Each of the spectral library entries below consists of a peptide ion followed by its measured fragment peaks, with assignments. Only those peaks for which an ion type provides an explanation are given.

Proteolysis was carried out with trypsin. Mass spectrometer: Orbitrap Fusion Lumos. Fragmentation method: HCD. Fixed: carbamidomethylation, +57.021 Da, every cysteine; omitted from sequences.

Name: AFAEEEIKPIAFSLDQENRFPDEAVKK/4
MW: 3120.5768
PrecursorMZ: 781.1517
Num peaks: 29
120.0812 67 imm F
129.1027 46 y1-H2O
130.0867 6 y1-NH3
147.1133 15 y1
191.1185 100 a2
219.1135 41 b2
275.2088 7 y2
290.1509 15 b3
330.1309 12 internal AEE
419.1940 7 b4
459.1742 7 internal AEEE
477.1996 7 internal FAEE
574.3576 6 y5
730.8812 12 y12++
735.3836 7 y19+++
778.0836 8 y20+++
788.3928 19 y13++
790.3705 7 b7
844.9353 10 y14++
888.4514 22 y15++
901.8054 16 y23+++
944.8206 26 y24+++
961.9863 19 y16++
968.4991 87 y25+++
997.5046 13 y17++
998.0054 18 y17++ isotope
1017.5215 7 y26+++
1102.5732 34 y19++
1199.6371 6 b11
ID confidence: 0.99

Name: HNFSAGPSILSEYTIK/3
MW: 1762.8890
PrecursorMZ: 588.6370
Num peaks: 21
110.0718 15 imm H
120.0813 100 imm F
129.1028 67 y1-H2O
130.0868 19 y1-NH3
136.0763 98 imm Y
147.1134 42 y1
252.1099 11 b2
260.1979 13 y2
361.2461 10 y3
390.6768 21 b8-H2O++
447.2184 12 b9-H2O++
524.3102 13 y4
557.2491 16 b5
614.2709 51 b6
653.3528 16 y5
740.3854 96 y6
780.3453 51 b8-H2O
798.3560 33 b8
853.4697 70 y7
893.4284 17 b9-H2O
911.4423 23 b9
ID confidence: 0.99

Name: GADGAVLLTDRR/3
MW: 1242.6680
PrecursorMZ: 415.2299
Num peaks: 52
86.0970 25 imm L/I
88.0399 3 imm D
101.0716 96 a2
112.0877 4 imm R-NH3
129.0667 39 b2
143.1187 5 internal AV-CO
145.0617 6 internal DG-CO
158.0933 2 y1-NH3
159.0773 6 internal AD-CO
166.1146 19 y2++
171.1139 2 internal AV
173.0567 16 internal DG
175.1199 44 y1
185.1659 12 internal VL-CO
187.0724 8 internal AD
197.1295 2 internal LT-H2O
199.1816 8 internal LL-CO
213.1610 6 internal VL
215.1402 3 internal LT
216.0992 5 a3
226.0835 3 b3-H2O
227.1767 4 internal LL
228.1356 11 internal GAV
244.0943 47 b3
274.1527 2 y4++
284.1985 2 internal AVL
313.2115 10 y2-H2O
314.1954 7 y2-NH3
330.6951 8 y5++
331.2221 53 y2
341.2204 7 internal GAVL
343.1634 19 internal DGAV
387.2376 24 y6++
409.2289 2 parent-H2O+++
429.2228 2 y3-NH3
436.7720 33 y7++
443.2527 3 internal LLTD
472.2907 15 y8++
491.7963 2 y9-H2O++
500.8016 94 y9++
529.2873 4 y4-H2O
530.2717 12 y4-NH3
547.2982 6 y4
549.3098 14 y10-H2O++
558.3153 100 y10++
642.3716 5 y5-H2O
643.3567 16 y5-NH3
660.3824 6 y5
755.4557 4 y6-H2O
756.4413 16 y6-NH3
773.4664 4 y6
855.5087 3 y7-NH3
ID confidence: 0.99